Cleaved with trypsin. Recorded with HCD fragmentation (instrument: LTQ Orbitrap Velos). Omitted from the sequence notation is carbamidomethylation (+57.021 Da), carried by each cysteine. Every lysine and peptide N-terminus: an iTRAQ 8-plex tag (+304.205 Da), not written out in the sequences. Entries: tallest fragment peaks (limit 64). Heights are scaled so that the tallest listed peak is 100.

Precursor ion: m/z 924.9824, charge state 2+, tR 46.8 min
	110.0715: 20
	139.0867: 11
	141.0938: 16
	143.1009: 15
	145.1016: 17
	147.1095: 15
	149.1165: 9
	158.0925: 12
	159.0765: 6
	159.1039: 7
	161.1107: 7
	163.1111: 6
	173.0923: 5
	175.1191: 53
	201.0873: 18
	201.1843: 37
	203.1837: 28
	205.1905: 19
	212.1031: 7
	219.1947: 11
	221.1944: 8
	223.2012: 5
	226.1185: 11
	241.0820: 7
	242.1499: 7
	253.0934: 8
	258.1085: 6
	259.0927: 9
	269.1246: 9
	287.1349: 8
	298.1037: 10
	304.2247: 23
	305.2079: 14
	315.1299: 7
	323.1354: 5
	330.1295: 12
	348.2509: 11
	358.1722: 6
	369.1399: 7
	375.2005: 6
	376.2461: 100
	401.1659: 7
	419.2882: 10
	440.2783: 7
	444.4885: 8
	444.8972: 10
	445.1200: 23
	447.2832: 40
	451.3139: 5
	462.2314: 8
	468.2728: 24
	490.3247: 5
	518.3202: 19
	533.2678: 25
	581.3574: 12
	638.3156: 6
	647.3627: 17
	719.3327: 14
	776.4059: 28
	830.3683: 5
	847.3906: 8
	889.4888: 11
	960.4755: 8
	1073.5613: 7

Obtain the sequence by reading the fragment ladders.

A precursor at m/z 924.9824 with charge 2+ means a neutral mass of 1847.950 Da.

With water plus a proton (19.018) as the starting point, the y ladder from the C-terminus reads:
y1 175.1191: +156.1013 = R
y3 375.2005: +200.0814 = a gap that fits A + E (order open)
y4 462.2314: +87.0309 = S
y5 533.2678: +71.0364 = A
y? 719.3327: +186.0649 = a gap that fits W, or A + D, or E + G (order open)
y? 847.3906: +128.0579 = Q
y? 960.4755: +113.0849 = L/I
y? 1073.5613: +113.0858 = L/I
Last y -> MH+ (whole peptide): 775.40 = a stretch that the mass alone does not identify

b series, N-terminal residue first, counted from a proton (1.007):
b1 376.2461: +375.2388 = A with the terminal +304.21
b2 447.2832: +71.0371 = A
b3 518.3202: +71.0370 = A
b4 647.3627: +129.0425 = E
b5 776.4059: +129.0432 = E
b6 889.4888: +113.0829 = L/I

Result: AAAEELLQ<186.0649>AS<200.0814>R, incomplete where a mass is shown. L is written for L/I.

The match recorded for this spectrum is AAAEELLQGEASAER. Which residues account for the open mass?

GE weighs 186.064, for the gap of 186.0649.
AE weighs 200.080, for the gap of 200.0814.
The peptide's calculated mass is 1847.953 Da.

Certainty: firm
Fragment matches:
175.1191: y1
375.2005: y3
462.2314: y4
533.2678: y5
719.3327: y7
847.3906: y8
960.4755: y9
1073.5613: y10
376.2461: b1
447.2832: b2
518.3202: b3
647.3627: b4
776.4059: b5
889.4888: b6
158.0925: y1-17
287.1349: y2-17
358.1722: y3-17
830.3683: y8-17
348.2509: a1
419.2882: a2
490.3247: a3
159.0765: internal-AS
173.0923: internal-AE-28
201.0873: internal-AE
241.0820: internal-EE-18
242.1499: internal-LQ
258.1085: internal-GEA
259.0927: internal-EE
315.1299: internal-QGE
330.1295: internal-AEE
401.1659: internal-AAEE
305.2079: cleaved tag